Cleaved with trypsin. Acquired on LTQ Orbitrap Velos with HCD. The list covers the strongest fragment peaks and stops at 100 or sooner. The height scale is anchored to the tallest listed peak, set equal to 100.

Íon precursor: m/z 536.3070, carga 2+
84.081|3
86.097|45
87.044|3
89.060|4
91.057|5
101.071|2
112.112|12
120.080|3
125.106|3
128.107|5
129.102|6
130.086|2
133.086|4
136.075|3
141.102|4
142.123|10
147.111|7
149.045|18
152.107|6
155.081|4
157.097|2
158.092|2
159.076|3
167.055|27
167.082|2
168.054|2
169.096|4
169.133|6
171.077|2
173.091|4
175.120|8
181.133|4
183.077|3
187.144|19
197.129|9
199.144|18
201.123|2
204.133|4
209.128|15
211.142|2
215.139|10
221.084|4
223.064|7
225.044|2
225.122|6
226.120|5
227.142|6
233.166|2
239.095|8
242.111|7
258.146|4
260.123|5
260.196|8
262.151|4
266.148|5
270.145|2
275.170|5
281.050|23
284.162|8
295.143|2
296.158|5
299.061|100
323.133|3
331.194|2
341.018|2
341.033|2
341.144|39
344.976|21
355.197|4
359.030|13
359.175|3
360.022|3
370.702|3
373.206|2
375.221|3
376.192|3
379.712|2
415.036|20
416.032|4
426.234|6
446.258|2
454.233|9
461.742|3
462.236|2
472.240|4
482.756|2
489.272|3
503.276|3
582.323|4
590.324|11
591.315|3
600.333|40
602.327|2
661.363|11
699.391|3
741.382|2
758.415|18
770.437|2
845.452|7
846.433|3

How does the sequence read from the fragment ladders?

The precursor at m/z 536.3070 with charge 2+ has a neutral mass of 1070.599 Da.

y fragments, read from the C-terminus, starting with one water and one proton (19.018):
y1 147.111: +128.093 = K
y2 260.196: +113.085 = L/I
y3 375.221: +115.025 = D
y4 446.258: +71.037 = A
y5 503.276: +57.018 = G
y6 600.333: +97.057 = P
y7 699.391: +99.058 = V
y8 770.437: +71.046 = A
Remaining mass between the last y ion and MH+: 301.17 = a gap of unknown composition

For the b series, read from the N-terminus and start from a proton (1.007):
b2 215.139: +214.132 = possibly L/I + T
b4 373.206: +158.067 = possibly A + S, or G + T

Joining the ladders at b 215.139 and y 770.437: 87.04 = S

What the steps support is [gap 214.132]SAVPGADLK; they leave the rest open. Each L may be isoleucine.

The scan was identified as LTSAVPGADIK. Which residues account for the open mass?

214.132 Da is LT, whose residues add up to 214.132.
The whole peptide comes to 1070.597 Da, against 1070.599 measured.

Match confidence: secure, 99%
Peaks accounted for: 86.097 = immonium L/I; 600.333 = y6; 341.144 = int. PGAD; 187.144 = a2; 215.139 = b2; 197.129 = b2-H2O; 260.196 = y2; 284.162 = b3-H2O; 147.111 = y1; 242.111 = int. TSA-H2O; 129.102 = y1-H2O; 260.123 = int. TSA; 355.197 = b4-H2O; 582.323 = y6-H2O; 375.221 = y3; 699.391 = y7; 503.276 = y5; 84.081 = immonium K-NH3; 770.437 = y8; 373.206 = b4; 446.258 = y4; 130.086 = y1-NH3